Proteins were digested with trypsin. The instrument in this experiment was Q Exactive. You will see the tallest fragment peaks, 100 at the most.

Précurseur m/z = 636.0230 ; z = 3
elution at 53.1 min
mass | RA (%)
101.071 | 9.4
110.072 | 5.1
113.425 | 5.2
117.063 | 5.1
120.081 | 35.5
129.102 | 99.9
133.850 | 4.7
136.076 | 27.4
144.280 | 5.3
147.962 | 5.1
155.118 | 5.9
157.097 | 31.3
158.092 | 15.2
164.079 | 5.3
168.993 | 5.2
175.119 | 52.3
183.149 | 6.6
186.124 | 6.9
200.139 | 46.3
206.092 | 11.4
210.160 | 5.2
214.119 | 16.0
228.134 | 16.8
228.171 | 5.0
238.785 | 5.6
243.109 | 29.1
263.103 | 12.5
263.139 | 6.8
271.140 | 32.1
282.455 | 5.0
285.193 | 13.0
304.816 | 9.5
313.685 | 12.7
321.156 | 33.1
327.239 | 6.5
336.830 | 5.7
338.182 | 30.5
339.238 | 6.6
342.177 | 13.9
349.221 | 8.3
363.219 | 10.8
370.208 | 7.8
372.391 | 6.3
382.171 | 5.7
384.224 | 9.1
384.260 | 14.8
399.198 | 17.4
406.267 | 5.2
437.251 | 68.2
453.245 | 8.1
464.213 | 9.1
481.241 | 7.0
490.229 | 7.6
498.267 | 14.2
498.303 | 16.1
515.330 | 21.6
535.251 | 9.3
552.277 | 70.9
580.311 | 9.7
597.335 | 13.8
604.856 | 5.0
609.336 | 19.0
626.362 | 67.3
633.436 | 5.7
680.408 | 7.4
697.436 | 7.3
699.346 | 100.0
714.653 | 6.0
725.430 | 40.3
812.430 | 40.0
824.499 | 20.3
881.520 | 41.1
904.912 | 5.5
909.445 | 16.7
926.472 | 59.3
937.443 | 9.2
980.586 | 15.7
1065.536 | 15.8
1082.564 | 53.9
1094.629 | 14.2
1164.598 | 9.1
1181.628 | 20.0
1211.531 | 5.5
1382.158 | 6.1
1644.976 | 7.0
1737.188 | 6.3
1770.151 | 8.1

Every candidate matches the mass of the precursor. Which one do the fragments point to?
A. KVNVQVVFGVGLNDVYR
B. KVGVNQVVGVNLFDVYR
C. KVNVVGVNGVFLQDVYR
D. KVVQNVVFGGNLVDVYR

B
b and y ion matches: 5 for A, 21 for B, 5 for C and 6 for D.

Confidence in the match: 99%
Peak assignments:
* 101.071 = Imm-Q
* 120.081 = Imm-F
* 129.102 = internal-VG-CO
* 136.076 = Imm-Y
* 157.097 = internal-VG
* 158.092 = y1-NH3
* 175.119 = y1
* 186.124 = internal-VN-CO
* 200.139 = internal-QV-CO
* 210.160 = b2-H2O
* 214.119 = internal-VN
* 228.134 = internal-QV
* 228.171 = b2
* 243.109 = internal-NQ
* 263.103 = internal-FD
* 263.139 = internal-VY
* 271.140 = internal-GVN
* 285.193 = b3
* 313.685 = b6++
* 321.156 = y2-NH3
* 338.182 = y2
* 342.177 = internal-VNQ
* 363.219 = b7++
* 370.208 = internal-VGVN
* 384.224 = internal-QVVG
* 384.260 = b4
* 399.198 = internal-GVNQ
* 437.251 = y3
* 490.229 = internal-NLFD
* 498.303 = b5
* 535.251 = y4-NH3
* 552.277 = y4
* 609.336 = b6-NH3
* 626.362 = b6
* 697.436 = a7
* 699.346 = y5
* 725.430 = b7
* 812.430 = y6
* 824.499 = b8
* 881.520 = b9
* 909.445 = y7-NH3
* 926.472 = y7
* 980.586 = b10
* 1065.536 = y9-NH3
* 1082.564 = y9
* 1094.629 = b11
* 1164.598 = y10-NH3
* 1181.628 = y10